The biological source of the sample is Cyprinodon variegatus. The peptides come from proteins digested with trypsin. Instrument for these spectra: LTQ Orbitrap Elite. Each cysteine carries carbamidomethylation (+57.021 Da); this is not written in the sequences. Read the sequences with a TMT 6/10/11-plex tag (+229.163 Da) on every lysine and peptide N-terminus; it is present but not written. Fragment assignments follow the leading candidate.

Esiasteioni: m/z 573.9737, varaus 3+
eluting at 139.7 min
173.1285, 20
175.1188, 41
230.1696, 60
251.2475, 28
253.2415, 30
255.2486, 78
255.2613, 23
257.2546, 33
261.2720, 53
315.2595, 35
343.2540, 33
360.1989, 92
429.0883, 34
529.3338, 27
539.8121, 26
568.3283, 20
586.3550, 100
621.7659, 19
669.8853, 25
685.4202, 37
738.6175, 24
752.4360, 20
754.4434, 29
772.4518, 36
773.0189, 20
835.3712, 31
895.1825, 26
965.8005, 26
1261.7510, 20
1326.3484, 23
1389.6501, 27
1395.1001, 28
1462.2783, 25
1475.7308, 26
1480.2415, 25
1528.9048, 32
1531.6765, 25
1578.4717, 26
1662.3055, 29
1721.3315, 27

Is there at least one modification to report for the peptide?
No, nothing to report.

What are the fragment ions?
175.12 [y1], 360.20 [y3], 835.37 [y7], 343.25 [b1], 529.33 [b2], 586.36 [b3], 685.42 [b4], 772.45 [b5], 754.44 [b5-H2O], 315.26 [a1], 230.17 [tag ion]

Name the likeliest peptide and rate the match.
LWGVSLCTVDGQR [99%]

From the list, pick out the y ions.
y1, y3 and y7.

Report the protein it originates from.
glutaminase (A0A3Q2D8C4), residues 188 to 200.